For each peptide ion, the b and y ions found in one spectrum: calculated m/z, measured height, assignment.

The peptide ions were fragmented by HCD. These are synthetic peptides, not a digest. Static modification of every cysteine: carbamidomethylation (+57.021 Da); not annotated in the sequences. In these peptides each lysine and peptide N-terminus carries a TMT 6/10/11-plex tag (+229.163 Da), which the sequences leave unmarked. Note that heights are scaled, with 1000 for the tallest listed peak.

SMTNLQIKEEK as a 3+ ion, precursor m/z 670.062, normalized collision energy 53
(317.20,1000) = b1
(376.28,300) = y1
(448.24,510) = b2
(505.32,90) = y2
(549.29,340) = b3
(634.36,110) = y3
(663.33,560) = b4
(776.42,130) = b5
(904.48,70) = b6

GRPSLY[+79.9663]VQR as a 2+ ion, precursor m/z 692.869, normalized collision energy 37
(175.12,1000) = y1
(287.19,50) = b1
(303.18,100) = y2
(314.19,10) = b4²⁺
(370.73,40) = b5²⁺
(443.29,570) = b2
(471.73,10) = y7²⁺
(492.25,170) = b6²⁺
(540.35,20) = b3
(541.78,110) = b7²⁺
(549.78,20) = y8²⁺
(605.81,240) = b8²⁺
(627.38,30) = b4
(645.28,30) = y4
(740.46,20) = b5
(758.36,40) = y5
(845.39,50) = y6
(942.44,480) = y7
(983.49,40) = b6
(1082.56,50) = b7
(1210.62,130) = b8

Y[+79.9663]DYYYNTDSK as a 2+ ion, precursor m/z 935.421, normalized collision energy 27
(376.28,210) = y1
(463.31,1000) = y2
(473.20,90) = b1
(578.33,130) = y3
(588.23,550) = b2
(679.38,110) = y4
(751.29,140) = b3
(793.43,180) = y5
(914.35,240) = b4
(956.49,210) = y6
(1077.42,140) = b5
(1119.55,80) = y7
(1191.46,80) = b6
(1282.62,290) = y8
(1397.64,70) = y9
(1407.53,510) = b8

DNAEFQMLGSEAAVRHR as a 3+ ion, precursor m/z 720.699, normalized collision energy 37
(175.12,896) = y1
(312.18,164) = y2
(345.20,164) = b1
(355.21,164) = y6²⁺
(459.24,134) = b2
(491.76,30) = y9²⁺
(530.28,239) = b3
(548.30,60) = y10²⁺
(613.82,60) = y11²⁺
(659.32,1000) = b4
(709.42,104) = y6
(751.39,104) = y13²⁺
(806.39,373) = b5
(851.43,45) = y15²⁺
(908.45,269) = y16²⁺
(924.96,90) = b15²⁺
(934.45,463) = b6
(982.52,179) = y9
(993.49,119) = b16²⁺
(1065.49,179) = b7
(1095.60,45) = y10

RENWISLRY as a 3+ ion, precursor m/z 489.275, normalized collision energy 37
(182.08,90) = y1
(193.64,90) = b1²⁺
(258.16,80) = b2²⁺
(315.18,130) = b3²⁺
(338.18,60) = y2
(408.22,170) = b4²⁺
(451.27,340) = y3
(464.76,200) = b5²⁺
(476.26,30) = y7²⁺
(508.28,490) = b6²⁺
(515.31,30) = b2
(538.30,1000) = y4
(564.82,180) = b7²⁺
(629.36,70) = b3
(651.38,420) = y5
(815.44,70) = b4
(837.46,90) = y6
(951.50,100) = y7
(1015.55,70) = b6
(1080.55,60) = y8

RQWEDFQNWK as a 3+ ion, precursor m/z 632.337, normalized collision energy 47
(193.64,120) = b1²⁺
(257.67,100) = b2²⁺
(350.71,70) = b3²⁺
(376.28,950) = y1
(386.27,270) = b1
(415.23,270) = b4²⁺
(472.74,1000) = b5²⁺
(514.33,70) = b2
(546.28,30) = b6²⁺
(562.36,290) = y2
(610.31,60) = b7²⁺
(667.33,20) = b8²⁺
(676.40,130) = y3
(700.41,40) = b3
(804.46,60) = y4
(829.45,70) = b4
(944.48,240) = b5
(1091.55,30) = b6

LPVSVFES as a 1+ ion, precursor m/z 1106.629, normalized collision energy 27
(343.25,1000) = b1
(382.16,20) = y3
(440.31,70) = b2
(481.23,20) = y4
(539.38,420) = b3
(568.26,40) = y5
(626.41,420) = b4
(725.48,680) = b5
(764.38,750) = y7
(872.54,390) = b6
(1001.59,580) = b7

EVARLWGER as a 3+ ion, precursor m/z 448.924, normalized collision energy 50
(175.12,800) = y1
(181.10,20) = y3²⁺
(304.16,50) = y2
(343.21,100) = b4²⁺
(359.21,1000) = b1
(361.18,230) = y3
(458.28,490) = b2
(493.78,10) = y8²⁺
(529.32,210) = b3
(547.26,190) = y4
(660.35,100) = y5

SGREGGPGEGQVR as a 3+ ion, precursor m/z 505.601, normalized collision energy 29
(175.12,620) = y1
(265.67,120) = b3²⁺
(274.19,50) = y2
(317.20,30) = b1
(330.19,90) = b4²⁺
(358.70,40) = b5²⁺
(371.70,470) = y7²⁺
(387.21,120) = b6²⁺
(400.21,60) = y8²⁺
(459.27,390) = y4
(464.25,130) = b8²⁺
(528.77,450) = b9²⁺
(557.28,220) = b10²⁺
(571.29,30) = y11²⁺
(588.31,160) = y5
(599.80,60) = y12²⁺
(621.31,1000) = b11²⁺
(645.33,270) = y6
(670.84,470) = b12²⁺
(742.38,280) = y7
(799.41,100) = y8
(856.43,140) = y9
(985.47,70) = y10
(1241.61,20) = b11

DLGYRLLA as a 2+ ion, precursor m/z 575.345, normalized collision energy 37
(203.14,200) = y2
(316.22,30) = y3
(345.20,530) = b1
(417.74,1000) = b5²⁺
(458.28,190) = b2
(472.32,50) = y4
(474.28,250) = b6²⁺
(515.30,600) = b3
(530.82,300) = b7²⁺
(635.39,40) = y5
(678.37,290) = b4
(692.41,170) = y6
(805.49,920) = y7

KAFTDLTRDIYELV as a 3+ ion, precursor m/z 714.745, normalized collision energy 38
(118.09,200) = y1
(231.17,340) = y2
(294.22,280) = b1²⁺
(329.74,220) = b2²⁺
(403.27,260) = b3²⁺
(453.79,80) = b4²⁺
(511.31,880) = b5²⁺
(567.85,160) = b6²⁺
(587.43,80) = b1
(618.37,220) = b7²⁺
(753.94,380) = b9²⁺
(810.48,200) = b10²⁺
(892.01,280) = b11²⁺
(956.53,1000) = b12²⁺
(1013.07,100) = b13²⁺
(1021.61,100) = b5
(1121.62,280) = y9
(1337.69,100) = y11
(1555.80,60) = y13